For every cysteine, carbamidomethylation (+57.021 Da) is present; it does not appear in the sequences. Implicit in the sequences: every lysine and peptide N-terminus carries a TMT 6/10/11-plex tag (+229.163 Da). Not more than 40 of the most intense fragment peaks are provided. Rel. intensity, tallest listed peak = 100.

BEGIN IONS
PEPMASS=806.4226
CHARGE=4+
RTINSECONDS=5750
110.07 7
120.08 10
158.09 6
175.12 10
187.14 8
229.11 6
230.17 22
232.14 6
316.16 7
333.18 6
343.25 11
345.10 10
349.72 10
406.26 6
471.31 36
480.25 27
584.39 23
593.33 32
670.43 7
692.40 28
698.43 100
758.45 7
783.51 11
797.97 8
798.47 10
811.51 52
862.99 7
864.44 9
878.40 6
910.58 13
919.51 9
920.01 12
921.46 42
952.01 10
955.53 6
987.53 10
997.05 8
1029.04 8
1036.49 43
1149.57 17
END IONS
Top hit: LQLNIVEM(+15.99)KDENATLDGGDVLFTGR
Posterior probability: 99%
Modified residues: oxidation on M8
Precursor mass error: -12.2 ppm
Bonds covered: 16 of 24
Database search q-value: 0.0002
Protein: N(G),N(G)-dimethylarginine dimethylaminohydrolase 1 (Ddah1, Q9CWS0)
Location: 112-136
Measured neutral mass: 3221.661 Da
Order not shown by the fragments: E7-T14, G18-D19
Matched peaks: immonium F = 120.08 | y1-NH3 = 158.09 | y1 = 175.12 | VE internal = 229.11 | tag ion = 230.17 | y2 = 232.14 | y3-NH3 = 316.16 | y3 = 333.18 | b1 = 343.25 | DGGD internal = 345.10 | b2 = 471.31 | y4 = 480.25 | b3 = 584.39 | y5 = 593.33 | a4 = 670.43 | y6 = 692.40 | b4 = 698.43 | a5 = 783.51 | b5 = 811.51 | y8 = 864.44 | b6 = 910.58 | y9 = 921.46 | b14-NH3++ = 1029.04 | y10 = 1036.49 | y11 = 1149.57

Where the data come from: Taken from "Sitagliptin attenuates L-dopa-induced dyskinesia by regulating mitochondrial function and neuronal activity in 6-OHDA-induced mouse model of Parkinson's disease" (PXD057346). Material from Mus musculus was analysed. The sample: run type: fraction series; material: striatum; mixed conditions: vehicle + L-dopa and sitagliptin + L-dopa; fraction: fraction 03. The digest was prepared with trypsin. Setup: Orbitrap Exploris 240, HCD.